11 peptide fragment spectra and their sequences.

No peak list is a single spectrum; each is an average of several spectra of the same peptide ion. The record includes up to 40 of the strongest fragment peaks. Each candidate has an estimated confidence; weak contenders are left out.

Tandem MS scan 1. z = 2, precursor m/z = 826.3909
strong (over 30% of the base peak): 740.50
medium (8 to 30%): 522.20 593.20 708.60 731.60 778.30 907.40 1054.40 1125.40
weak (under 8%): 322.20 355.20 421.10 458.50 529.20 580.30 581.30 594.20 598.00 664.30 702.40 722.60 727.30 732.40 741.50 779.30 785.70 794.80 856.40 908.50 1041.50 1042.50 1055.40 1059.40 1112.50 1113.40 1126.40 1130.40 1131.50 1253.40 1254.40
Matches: {"ATPEQAFENAATVM[Oxidation]R": 0.99}
Peaks accounted for: y2 = 322.20 | y3 = 421.10 | y4 = 522.20 | b6-H2O = 580.30 | y5 = 593.20 | y5 M+1 = 594.20 | y6 = 664.30 | b7-H2O = 727.30 | y13^2 = 740.50 | y7 = 778.30 | y7 M+1 = 779.30 | b8-H2O = 856.40 | y8 = 907.40 | y8 M+1 = 908.50 | b10-H2O = 1041.50 | y9 = 1054.40 | y9 M+1 = 1055.40 | b10 = 1059.40 | b11-H2O = 1112.50 | b11-NH3 = 1113.40 | y10 = 1125.40 | y10 M+1 = 1126.40 | b11 = 1130.40 | b11 M+1 = 1131.50 | y11 = 1253.40 | y11 M+1 = 1254.40

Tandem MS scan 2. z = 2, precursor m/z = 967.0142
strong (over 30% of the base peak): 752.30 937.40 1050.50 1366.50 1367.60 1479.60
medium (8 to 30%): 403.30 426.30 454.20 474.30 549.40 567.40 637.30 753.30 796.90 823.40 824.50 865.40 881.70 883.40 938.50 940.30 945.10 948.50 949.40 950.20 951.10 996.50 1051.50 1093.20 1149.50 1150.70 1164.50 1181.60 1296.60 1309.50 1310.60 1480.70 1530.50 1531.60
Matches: {"GLGLLIGC[Carbamidomethyl]VLNADYAGQAK": 0.99}
Peaks accounted for: y4 = 403.30 | a5 = 426.30 | b5 = 454.20 | y5 = 474.30 | b6-H2O = 549.40 | b6 = 567.40 | y6 = 637.30 | y7 = 752.30 | y7 M+1 = 753.30 | y15^2 = 796.90 | y8 = 823.40 | y8 M+1 = 824.50 | b9-H2O = 865.40 | b9 = 883.40 | y9 = 937.40 | y9 M+1 = 938.50 | b10 = 996.50 | y10 = 1050.50 | y10 M+1 = 1051.50 | y11 = 1149.50 | y11 M+1 = 1150.70 | b12-NH3 = 1164.50 | b12 = 1181.60 | b13 = 1296.60 | y12 = 1309.50 | y12 M+1 = 1310.60 | y13 = 1366.50 | y13 M+1 = 1367.60 | y14 = 1479.60 | y14 M+1 = 1480.70

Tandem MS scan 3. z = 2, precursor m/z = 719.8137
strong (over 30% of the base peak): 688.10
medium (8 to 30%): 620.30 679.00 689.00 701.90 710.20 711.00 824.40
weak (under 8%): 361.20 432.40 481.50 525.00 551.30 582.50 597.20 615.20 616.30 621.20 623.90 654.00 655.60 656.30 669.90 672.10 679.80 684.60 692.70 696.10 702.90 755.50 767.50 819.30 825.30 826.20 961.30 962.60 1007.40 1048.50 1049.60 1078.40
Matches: {"AGM[Oxidation]DSHGFGMASVR": 0.99}
Peaks accounted for: y3 = 361.20 | b6-H2O = 597.20 | b6 = 615.20 | b6 M+1 = 616.30 | y6 = 620.30 | y6 M+1 = 621.20 | b7 = 672.10 | y7 = 767.50 | b8 = 819.30 | y8 = 824.40 | y8 M+1 = 825.30 | b10 = 1007.40 | y10 = 1048.50 | y10 M+1 = 1049.60 | b11 = 1078.40

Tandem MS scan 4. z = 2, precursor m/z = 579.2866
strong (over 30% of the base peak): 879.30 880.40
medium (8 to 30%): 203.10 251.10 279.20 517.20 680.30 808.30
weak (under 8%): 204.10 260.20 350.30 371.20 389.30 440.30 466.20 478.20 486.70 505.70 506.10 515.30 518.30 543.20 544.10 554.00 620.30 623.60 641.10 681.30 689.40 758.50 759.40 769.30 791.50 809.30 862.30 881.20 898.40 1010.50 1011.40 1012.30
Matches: {"FMAQYQELK": 0.99}
Peaks accounted for: a2 = 251.10 | y2 = 260.20 | b2 = 279.20 | b3 = 350.30 | y3-H2O = 371.20 | y3 = 389.30 | y7^2 = 440.30 | b4 = 478.20 | y8^2 = 505.70 | y4 = 517.20 | y4 M+1 = 518.30 | b5 = 641.10 | y5 = 680.30 | y5 M+1 = 681.30 | b6 = 769.30 | y6 = 808.30 | y6 M+1 = 809.30 | y7-NH3 = 862.30 | y7 = 879.30 | y7 M+1 = 880.40 | b7 = 898.40 | y8 = 1010.50 | b8 = 1011.40 | b8 M+1 = 1012.30

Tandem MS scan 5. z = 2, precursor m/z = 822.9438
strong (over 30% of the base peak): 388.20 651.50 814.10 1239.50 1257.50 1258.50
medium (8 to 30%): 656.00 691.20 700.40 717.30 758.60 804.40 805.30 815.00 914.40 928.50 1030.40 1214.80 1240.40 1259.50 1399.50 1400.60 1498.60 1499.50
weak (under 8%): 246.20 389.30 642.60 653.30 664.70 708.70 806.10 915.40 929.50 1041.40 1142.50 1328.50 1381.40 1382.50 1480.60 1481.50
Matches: {"EVDSIIRDLTDAAVK": 0.99}
Peaks accounted for: y2 = 246.20 | y4 = 388.20 | y4 M+1 = 389.30 | y12^2 = 651.50 | b12^2 = 664.70 | y13^2 = 708.70 | y7 = 717.30 | y14^2 = 758.60 | p-H2O^2 = 814.10 | b8 = 928.50 | b8 M+1 = 929.50 | b9 = 1041.40 | b10 = 1142.50 | y11 = 1214.80 | b11-H2O = 1239.50 | b11-H2O M+1 = 1240.40 | b11 = 1257.50 | b11 M+1 = 1258.50 | b12 = 1328.50 | b13-H2O = 1381.40 | b13 = 1399.50 | b13 M+1 = 1400.60 | b14-H2O = 1480.60 | b14 = 1498.60 | b14 M+1 = 1499.50

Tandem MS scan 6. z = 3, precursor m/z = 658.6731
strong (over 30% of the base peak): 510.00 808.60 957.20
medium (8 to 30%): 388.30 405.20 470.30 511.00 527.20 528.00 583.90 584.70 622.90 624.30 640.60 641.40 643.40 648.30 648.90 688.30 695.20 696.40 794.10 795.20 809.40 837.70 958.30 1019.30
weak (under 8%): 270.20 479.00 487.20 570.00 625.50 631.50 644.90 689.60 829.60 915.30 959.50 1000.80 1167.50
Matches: {"C[Carbamidomethyl]C[Carbamidomethyl]RPIPGDPIIAHVSPGK": 0.90}
Peaks accounted for: y4 = 388.30 | y5-NH3 = 470.30 | b8^2 = 479.00 | y5 = 487.20 | y10^2 = 510.00 | b9^2 = 527.20 | b10^2 = 583.90 | y6 = 624.30 | b11-H2O^2 = 631.50 | b11^2 = 640.60 | y7 = 695.20 | b14^2 = 794.10 | y8 = 808.60 | y8 M+1 = 809.40 | b15^2 = 837.70

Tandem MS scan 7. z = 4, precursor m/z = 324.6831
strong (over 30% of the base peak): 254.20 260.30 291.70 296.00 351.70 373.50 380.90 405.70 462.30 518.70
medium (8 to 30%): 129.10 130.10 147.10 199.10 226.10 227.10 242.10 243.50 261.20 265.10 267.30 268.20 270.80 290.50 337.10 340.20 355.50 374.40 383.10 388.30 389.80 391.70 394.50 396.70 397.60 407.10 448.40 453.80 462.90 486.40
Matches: {"DKYEHHLLLK": 0.99}
Peaks accounted for: y1 = 147.10 | y2 = 260.30 | y8^3 = 351.70 | y3 = 373.50 | y3 M+1 = 374.40 | y6^2 = 380.90 | b6^2 = 405.70 | b7^2 = 462.30 | y4 = 486.40 | b8^2 = 518.70

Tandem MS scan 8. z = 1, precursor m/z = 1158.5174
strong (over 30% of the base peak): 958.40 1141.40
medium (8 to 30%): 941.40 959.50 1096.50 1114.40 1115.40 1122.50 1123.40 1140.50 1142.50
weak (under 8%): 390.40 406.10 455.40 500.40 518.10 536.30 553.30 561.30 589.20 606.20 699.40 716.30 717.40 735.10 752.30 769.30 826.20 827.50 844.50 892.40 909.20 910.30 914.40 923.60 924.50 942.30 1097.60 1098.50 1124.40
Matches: {"AENQYYGTGR": 0.99}
Peaks accounted for: y5 = 553.30 | y6 = 716.30 | y6 M+1 = 717.40 | y8-NH3 = 941.40 | y8-NH3 M+1 = 942.30 | y8 = 958.40 | y8 M+1 = 959.50 | p-H2O = 1140.50 | p-NH3 = 1141.40

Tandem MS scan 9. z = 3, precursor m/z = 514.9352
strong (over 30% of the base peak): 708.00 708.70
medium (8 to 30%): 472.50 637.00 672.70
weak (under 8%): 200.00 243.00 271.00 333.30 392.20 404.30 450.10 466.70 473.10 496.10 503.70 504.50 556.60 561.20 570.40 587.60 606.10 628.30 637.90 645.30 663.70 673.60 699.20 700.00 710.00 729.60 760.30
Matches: {"GAAAVHFEDQLASVK": 0.99}
Peaks accounted for: b4 = 271.00 | y4 = 404.30 | y13^3 = 472.50 | y14^3 = 496.10 | b11^2 = 570.40 | y10^2 = 587.60 | b12^2 = 606.10 | y11^2 = 637.00 | y12^2 = 672.70 | y13^2 = 708.00

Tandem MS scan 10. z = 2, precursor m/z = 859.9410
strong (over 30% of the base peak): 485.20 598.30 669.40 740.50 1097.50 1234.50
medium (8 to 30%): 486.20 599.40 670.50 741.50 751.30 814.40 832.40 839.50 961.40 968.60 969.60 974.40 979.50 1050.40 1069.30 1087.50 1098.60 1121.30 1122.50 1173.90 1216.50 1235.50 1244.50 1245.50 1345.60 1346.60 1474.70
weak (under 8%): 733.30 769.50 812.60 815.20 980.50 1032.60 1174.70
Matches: {"FPETFEEVAALPGVGR": 0.99}
Peaks accounted for: y5 = 485.20 | y5 M+1 = 486.20 | y6 = 598.30 | y6 M+1 = 599.40 | y7 = 669.40 | y7 M+1 = 670.50 | b6-H2O = 733.30 | y8 = 740.50 | y8 M+1 = 741.50 | b6 = 751.30 | y9 = 839.50 | b8-H2O = 961.40 | y10 = 968.60 | y10 M+1 = 969.60 | b8 = 979.50 | b8 M+1 = 980.50 | b9-H2O = 1032.60 | b9 = 1050.40 | y11 = 1097.50 | y11 M+1 = 1098.60 | b10 = 1121.30 | b10 M+1 = 1122.50 | b11-H2O = 1216.50 | b11 = 1234.50 | b11 M+1 = 1235.50 | y12 = 1244.50 | y12 M+1 = 1245.50 | y13 = 1345.60 | y13 M+1 = 1346.60 | y14 = 1474.70

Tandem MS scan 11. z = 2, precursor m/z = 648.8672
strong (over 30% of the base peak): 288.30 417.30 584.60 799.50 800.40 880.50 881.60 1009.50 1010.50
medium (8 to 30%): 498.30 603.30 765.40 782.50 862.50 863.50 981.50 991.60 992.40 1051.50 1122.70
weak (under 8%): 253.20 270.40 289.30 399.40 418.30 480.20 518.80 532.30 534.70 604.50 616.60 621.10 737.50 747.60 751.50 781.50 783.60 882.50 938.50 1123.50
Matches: {"EVLRPVADELR": 0.99}
Peaks accounted for: y2 = 288.30 | y3 = 417.30 | y3 M+1 = 418.30 | b4-H2O = 480.20 | b4 = 498.30 | y4 = 532.30 | y10^2 = 584.60 | y5 = 603.30 | a7 = 737.50 | b7-H2O = 747.60 | b7 = 765.40 | y7-H2O = 781.50 | y7-NH3 = 782.50 | y7 = 799.50 | y7 M+1 = 800.40 | b8-H2O = 862.50 | b8 = 880.50 | b8 M+1 = 881.60 | y8-NH3 = 938.50 | a9 = 981.50 | b9-H2O = 991.60 | b9-H2O M+1 = 992.40 | b9 = 1009.50 | b9 M+1 = 1010.50 | y9-NH3 = 1051.50 | b10 = 1122.70 | b10 M+1 = 1123.50

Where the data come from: The sample was taken from Escherichia coli. Precursors were fragmented using CID. Expect fragment mass errors of up to 0.5 m/z.